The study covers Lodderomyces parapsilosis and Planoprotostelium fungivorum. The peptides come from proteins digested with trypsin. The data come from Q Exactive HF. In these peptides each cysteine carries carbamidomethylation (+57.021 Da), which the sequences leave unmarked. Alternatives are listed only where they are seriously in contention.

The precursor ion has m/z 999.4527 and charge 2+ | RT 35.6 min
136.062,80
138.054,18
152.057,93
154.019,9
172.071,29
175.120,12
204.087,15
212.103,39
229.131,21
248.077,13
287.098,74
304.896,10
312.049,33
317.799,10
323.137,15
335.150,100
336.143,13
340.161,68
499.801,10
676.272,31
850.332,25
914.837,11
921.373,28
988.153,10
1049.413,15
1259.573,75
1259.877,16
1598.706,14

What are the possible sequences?
GNDLPNQPIQASSPEDCR
Reliability: 0.99

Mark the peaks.
172.071,b2
175.120,y1
212.103,PN internal
287.098,b3
335.150,y2
340.161,PNQ internal
676.272,y5
850.332,y7
921.373,y8
1049.413,y9
1259.573,y11
1598.706,y14

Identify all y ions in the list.
y1, y2, y5, y7, y8, y9, y11 and y14.

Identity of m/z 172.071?
Identity of m/z 172.071: b2 - the first 2 residues (GN), charge 1+.